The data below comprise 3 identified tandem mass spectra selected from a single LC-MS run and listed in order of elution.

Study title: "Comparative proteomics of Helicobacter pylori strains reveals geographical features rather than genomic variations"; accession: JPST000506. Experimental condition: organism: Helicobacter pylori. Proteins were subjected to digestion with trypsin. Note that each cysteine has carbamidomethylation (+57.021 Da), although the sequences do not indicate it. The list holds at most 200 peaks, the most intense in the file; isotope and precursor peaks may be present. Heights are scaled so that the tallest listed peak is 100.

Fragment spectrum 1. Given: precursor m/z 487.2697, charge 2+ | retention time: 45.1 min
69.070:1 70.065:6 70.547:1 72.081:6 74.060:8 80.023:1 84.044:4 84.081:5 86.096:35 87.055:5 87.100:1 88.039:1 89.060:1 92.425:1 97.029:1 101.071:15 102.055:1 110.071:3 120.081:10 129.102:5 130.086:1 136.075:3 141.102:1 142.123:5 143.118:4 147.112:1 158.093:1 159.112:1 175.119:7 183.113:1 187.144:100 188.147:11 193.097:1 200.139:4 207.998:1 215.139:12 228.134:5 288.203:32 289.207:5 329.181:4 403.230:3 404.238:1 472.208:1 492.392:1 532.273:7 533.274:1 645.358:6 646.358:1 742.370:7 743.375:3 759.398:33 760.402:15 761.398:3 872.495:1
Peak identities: 175.119 (y1 +R); 288.203 (y2 +L); 403.230 (y3 +D); 532.273 (y4 +E); 645.358 (y5 +L); 759.398 (y6 +N); 215.139 (b2 +TI); 329.181 (b3 +N); 158.093 (y1-NH3); 742.370 (y6-NH3); 74.060 (a1); 187.144 (a2); 200.139 (internal-IN-CO); 228.134 (internal-IN); 84.044 (immonium E-H2O); 86.096 (immonium L/I); 87.055 (immonium N); 88.039 (immonium D); 102.055 (immonium E); 87.100 (immonium L/I iso1); 188.147 (a2 iso1); 289.207 (y2 iso1); 533.274 (y4 iso1); 646.358 (y5 iso1); 743.375 (y6-NH3 iso1); 760.402 (y6 iso1); 761.398 (y6 iso2)
Likeliest peptide: TINLEDLR
Chance of being right: 0.99
Modified residues: none | Precursor error: +0.9 ppm | Bond coverage: 6 of 7

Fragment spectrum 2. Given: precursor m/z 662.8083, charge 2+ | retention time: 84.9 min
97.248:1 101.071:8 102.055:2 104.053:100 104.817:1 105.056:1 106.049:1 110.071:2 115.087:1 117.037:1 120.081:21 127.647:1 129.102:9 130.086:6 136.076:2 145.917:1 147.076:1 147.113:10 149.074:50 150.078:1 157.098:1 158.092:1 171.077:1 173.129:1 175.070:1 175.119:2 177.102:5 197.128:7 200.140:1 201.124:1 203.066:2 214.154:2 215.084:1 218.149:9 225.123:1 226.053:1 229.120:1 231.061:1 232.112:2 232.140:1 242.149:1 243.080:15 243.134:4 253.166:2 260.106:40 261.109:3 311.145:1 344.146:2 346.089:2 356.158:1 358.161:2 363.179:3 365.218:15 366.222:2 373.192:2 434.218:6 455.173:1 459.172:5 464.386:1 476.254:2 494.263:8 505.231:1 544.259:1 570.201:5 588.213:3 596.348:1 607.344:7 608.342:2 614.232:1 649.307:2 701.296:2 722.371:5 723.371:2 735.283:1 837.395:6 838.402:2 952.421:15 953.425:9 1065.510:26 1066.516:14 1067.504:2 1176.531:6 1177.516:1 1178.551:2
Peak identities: 147.113 (y1 +K); 218.149 (y2 +A); 365.218 (y3 +F); 494.263 (y4 +E); 607.344 (y5 +L); 722.371 (y6 +D); 837.395 (y7 +D); 952.421 (y8 +D); 1065.510 (y9 +L); 260.106 (b2 +MQ); 373.192 (b3 +L); 129.102 (y1-H2O); 130.086 (y1-NH3); 200.140 (y2-H2O); 201.124 (y2-NH3); 476.254 (y4-H2O); 1176.531 (y10-NH3); 243.080 (b2-NH3); 232.112 (a2); 203.066 (internal-DD-CO); 214.154 (internal-QL-CO); 225.123 (internal-LE-H2O); 229.120 (internal-LD); 231.061 (internal-DD); 242.149 (internal-QL); 243.134 (internal-LE); 344.146 (internal-LDD); 346.089 (internal-DDD); 358.161 (internal-DLE); 459.172 (internal-LDDD); 505.231 (internal-DLEF); 101.071 (immonium Q); 102.055 (immonium E); 104.053 (immonium M); 120.081 (immonium F); 105.056 (immonium M iso1); 261.109 (b2 iso1); 366.222 (y3 iso1); 608.342 (y5 iso1); 723.371 (y6 iso1); 838.402 (y7 iso1); 953.425 (y8 iso1); 1066.516 (y9 iso1)
Likeliest peptide: MQLDDDLEFAK
Chance of being right: 0.99
Modified residues: none | Precursor error: +0.3 ppm | Bond coverage: 9 of 10

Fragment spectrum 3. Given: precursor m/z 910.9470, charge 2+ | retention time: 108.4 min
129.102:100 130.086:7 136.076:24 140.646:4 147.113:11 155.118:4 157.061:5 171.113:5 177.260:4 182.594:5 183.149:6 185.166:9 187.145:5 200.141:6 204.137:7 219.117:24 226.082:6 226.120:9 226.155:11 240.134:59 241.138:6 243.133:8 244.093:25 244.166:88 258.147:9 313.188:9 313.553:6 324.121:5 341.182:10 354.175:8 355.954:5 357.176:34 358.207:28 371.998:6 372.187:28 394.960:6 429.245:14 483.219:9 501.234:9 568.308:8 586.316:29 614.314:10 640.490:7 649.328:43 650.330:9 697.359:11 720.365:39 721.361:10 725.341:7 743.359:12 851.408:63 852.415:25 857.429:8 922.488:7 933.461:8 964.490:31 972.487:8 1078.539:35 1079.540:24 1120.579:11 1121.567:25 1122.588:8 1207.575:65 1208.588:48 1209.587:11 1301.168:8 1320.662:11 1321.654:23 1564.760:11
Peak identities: 147.113 (y1 +K); 244.166 (y2 +P); 358.207 (y3 +N); 429.245 (y4 +A); 649.328 (y6 +GY); 720.365 (y7 +A); 851.408 (y8 +M); 964.490 (y9 +L); 1078.539 (y10 +N); 1207.575 (y11 +E); 1320.662 (y12 +I); 258.147 (b2 +EK); 372.187 (b3 +N); 501.234 (b4 +E); 614.314 (b5 +I); 743.359 (b6 +E); 129.102 (y1-H2O); 130.086 (y1-NH3); 226.155 (y2-H2O); 341.182 (y3-NH3); 240.134 (b2-H2O); 354.175 (b3-H2O); 483.219 (b4-H2O); 725.341 (b6-H2O); 586.316 (a5); 226.082 (internal-NE-H2O); 243.133 (internal-EI); 244.093 (internal-NE); 357.176 (internal-NEI); 136.076 (immonium Y); 241.138 (b2-H2O iso1); 650.330 (y6 iso1); 852.415 (y8 iso1); 1079.540 (y10 iso1); 1208.588 (y11 iso1); 1209.587 (y11 iso2)
Likeliest peptide: EKNEIENLMAGYANPK
Chance of being right: 0.99
Modified residues: none | Precursor error: +1.1 ppm | Bond coverage: 13 of 15